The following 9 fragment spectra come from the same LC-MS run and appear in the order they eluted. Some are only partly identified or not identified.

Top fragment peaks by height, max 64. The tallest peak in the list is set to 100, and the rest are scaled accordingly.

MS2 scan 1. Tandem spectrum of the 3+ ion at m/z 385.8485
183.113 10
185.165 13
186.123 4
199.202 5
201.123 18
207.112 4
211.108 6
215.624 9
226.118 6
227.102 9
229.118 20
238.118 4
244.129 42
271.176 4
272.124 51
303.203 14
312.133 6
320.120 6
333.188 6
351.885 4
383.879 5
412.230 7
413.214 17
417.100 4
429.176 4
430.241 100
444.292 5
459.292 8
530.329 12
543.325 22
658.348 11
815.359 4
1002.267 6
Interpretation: no confident match

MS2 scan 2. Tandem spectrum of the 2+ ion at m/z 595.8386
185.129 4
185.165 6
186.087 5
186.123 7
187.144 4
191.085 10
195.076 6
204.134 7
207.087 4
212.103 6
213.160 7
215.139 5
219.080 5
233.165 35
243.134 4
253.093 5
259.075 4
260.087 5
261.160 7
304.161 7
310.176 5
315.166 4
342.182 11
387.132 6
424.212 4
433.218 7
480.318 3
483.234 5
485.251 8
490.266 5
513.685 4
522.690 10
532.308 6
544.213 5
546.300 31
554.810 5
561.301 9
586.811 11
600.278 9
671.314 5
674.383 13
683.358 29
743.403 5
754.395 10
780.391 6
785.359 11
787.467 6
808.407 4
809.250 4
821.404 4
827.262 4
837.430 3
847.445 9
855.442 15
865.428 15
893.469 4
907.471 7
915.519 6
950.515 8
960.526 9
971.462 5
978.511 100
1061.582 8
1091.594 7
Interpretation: not identified

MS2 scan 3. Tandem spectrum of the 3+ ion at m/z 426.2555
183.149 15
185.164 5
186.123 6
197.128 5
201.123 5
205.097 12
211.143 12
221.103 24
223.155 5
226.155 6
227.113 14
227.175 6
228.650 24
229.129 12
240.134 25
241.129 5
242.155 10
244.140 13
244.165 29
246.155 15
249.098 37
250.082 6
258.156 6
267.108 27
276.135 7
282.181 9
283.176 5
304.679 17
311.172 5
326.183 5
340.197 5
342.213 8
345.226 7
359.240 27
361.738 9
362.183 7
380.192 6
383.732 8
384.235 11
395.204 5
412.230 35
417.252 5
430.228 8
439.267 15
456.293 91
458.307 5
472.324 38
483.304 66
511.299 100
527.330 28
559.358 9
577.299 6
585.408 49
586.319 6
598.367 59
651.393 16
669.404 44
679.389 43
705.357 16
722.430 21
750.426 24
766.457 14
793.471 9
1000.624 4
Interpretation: SRPAVPAAAPLAR (0.90)
Ions assigned:
int(PL-CO) 183.149
int(VP) 197.128
int(PL) 211.143
b2-NH3 227.113
y4²⁺ 228.650
y2-NH3 229.129
int(PAA) 240.134
b2 244.140
y2 246.155
int(APL) 282.181
b6²⁺ 304.679
int(PAAA) 311.172
b7²⁺ 340.197
y3-NH3 342.213
y3 359.240
y8²⁺ 383.732
a4 384.235
b4-NH3 395.204
b4 412.230
y4-NH3 439.267
y4 456.293
a5 483.304
b5 511.299
y5 527.330
y6 598.367
a7 651.393
y7 669.404
b7 679.389
a8 722.430
b8 750.426
y8 766.457

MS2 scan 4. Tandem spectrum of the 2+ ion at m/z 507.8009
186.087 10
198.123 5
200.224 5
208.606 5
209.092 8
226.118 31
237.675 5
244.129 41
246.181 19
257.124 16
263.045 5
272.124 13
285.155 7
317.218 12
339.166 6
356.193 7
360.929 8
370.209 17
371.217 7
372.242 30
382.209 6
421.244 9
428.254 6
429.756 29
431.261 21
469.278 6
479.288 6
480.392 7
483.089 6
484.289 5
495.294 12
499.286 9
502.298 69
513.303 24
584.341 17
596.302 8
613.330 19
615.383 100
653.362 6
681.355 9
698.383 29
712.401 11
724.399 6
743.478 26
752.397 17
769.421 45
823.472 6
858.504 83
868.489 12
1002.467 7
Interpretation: LRAEIEGVK (0.40); alternatively other (0.60)
Ions assigned:
y2 246.181
p-NH3²⁺ 499.286
b6 712.401
b7-NH3 752.397
b7 769.421
b8 868.489

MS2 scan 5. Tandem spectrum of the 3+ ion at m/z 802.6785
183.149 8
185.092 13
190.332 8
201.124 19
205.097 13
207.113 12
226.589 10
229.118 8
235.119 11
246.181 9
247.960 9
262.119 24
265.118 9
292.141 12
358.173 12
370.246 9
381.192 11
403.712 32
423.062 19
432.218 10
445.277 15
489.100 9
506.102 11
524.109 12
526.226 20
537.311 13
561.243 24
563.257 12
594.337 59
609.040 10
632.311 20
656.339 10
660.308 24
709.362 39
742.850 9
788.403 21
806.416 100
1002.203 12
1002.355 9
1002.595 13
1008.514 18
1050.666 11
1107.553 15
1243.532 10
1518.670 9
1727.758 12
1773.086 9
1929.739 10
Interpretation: none found

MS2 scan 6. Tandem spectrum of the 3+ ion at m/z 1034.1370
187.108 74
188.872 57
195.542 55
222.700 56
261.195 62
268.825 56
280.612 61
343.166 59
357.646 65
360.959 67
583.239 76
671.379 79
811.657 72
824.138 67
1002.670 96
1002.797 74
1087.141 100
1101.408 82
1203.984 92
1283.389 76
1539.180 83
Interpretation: no peptide assigned

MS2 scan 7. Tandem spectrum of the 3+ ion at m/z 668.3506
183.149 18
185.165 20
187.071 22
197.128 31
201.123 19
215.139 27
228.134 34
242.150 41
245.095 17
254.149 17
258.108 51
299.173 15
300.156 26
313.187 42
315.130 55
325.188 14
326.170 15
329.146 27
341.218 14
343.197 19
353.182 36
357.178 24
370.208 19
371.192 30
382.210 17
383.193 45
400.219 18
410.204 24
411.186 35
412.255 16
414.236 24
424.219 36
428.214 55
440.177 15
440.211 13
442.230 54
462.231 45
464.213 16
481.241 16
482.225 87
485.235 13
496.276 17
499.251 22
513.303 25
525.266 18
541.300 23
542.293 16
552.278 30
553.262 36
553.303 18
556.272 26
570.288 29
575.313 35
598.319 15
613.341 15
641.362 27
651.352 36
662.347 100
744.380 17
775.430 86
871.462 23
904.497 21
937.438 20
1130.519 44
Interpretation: no reliable match

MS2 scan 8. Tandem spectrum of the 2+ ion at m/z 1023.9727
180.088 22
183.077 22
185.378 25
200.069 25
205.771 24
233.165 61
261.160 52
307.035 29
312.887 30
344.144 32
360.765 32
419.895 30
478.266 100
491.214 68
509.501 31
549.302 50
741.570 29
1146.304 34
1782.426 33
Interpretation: unassigned

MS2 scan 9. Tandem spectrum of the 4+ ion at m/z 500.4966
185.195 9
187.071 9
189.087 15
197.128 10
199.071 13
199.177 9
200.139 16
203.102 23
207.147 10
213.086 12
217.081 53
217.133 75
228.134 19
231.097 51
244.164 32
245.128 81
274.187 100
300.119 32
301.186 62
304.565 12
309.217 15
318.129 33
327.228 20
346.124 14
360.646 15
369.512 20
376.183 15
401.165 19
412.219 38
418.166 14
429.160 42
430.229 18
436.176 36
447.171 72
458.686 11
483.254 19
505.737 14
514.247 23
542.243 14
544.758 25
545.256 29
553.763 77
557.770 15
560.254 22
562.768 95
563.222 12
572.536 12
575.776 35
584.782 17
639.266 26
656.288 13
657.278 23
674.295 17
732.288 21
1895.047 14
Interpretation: none found

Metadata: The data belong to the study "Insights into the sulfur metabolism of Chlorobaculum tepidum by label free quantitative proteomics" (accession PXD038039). The sample under study is from Chlorobaculum tepidum TLS. The sample: material: whole cell lysate; time: 40 hours post incubation. Protein digestion was performed with trypsin. Peptide fragmentation: HCD.